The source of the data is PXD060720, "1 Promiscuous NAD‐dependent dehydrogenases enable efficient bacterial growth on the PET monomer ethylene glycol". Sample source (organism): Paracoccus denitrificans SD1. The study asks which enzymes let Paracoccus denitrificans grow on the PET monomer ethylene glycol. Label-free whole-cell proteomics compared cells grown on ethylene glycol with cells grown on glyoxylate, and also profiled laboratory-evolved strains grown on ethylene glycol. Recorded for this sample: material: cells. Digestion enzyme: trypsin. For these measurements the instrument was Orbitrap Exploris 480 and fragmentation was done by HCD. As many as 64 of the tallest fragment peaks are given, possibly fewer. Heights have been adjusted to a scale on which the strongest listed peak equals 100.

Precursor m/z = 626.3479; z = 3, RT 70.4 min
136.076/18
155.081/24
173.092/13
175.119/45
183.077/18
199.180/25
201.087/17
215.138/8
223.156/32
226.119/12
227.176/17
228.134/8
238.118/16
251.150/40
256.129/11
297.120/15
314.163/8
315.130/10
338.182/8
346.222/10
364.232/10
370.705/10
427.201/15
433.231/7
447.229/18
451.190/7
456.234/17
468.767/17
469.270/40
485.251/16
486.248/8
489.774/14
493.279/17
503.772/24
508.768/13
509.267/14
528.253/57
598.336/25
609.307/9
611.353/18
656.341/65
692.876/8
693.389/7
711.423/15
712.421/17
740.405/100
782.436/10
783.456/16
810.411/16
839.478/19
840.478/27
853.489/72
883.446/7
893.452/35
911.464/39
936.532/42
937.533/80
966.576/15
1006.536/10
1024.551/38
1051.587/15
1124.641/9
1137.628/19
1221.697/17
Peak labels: 175.119 = y_1 +R, 427.201 = y_3 +HD, 528.253 = y_4 +T, 314.163 = y_5²⁺ +V, 740.405 = y_6 +I, 370.705 = y_6²⁺, 853.489 = y_7 +L, 966.576 = y_8 +I, 1124.641 = y_10 +GT, 1221.697 = y_11 +P, 611.353 = y_11²⁺, 692.876 = y_12²⁺ +Y, 251.150 = b_2 +HL, 364.232 = b_3 +I, 493.279 = b_4 +E, 656.341 = b_5 +Y, 810.411 = b_7 +PG, 911.464 = b_8 +T, 456.234 = b_8²⁺, 1024.551 = b_9 +I, 1137.628 = b_10 +L, 609.307 = y_5-H2O, 346.222 = b_3-H2O, 893.452 = b_8-H2O, 447.229 = b_8-H2O²⁺, 1006.536 = b_9-H2O, 503.772 = b_9-H2O²⁺, 223.156 = a_2, 155.081 = int(PG), 199.180 = int(LI-CO), 215.138 = int(TI), 227.176 = int(LI), 238.118 = int(PGT-H2O), 256.129 = int(PGT), 338.182 = int(VTH), 136.076 = Imm-Y
Proposed peptides: {"HLIEYPGTILIVTHDR": "99%"}
Chemical formula: C86H137N23O24; Theoretical neutral mass: 1876.0207 Da; Precursor error: +0.6 ppm; Explained intensity: 64%; Backbone bonds with an ion: 13 of 15; Organism: Paracoccus denitrificans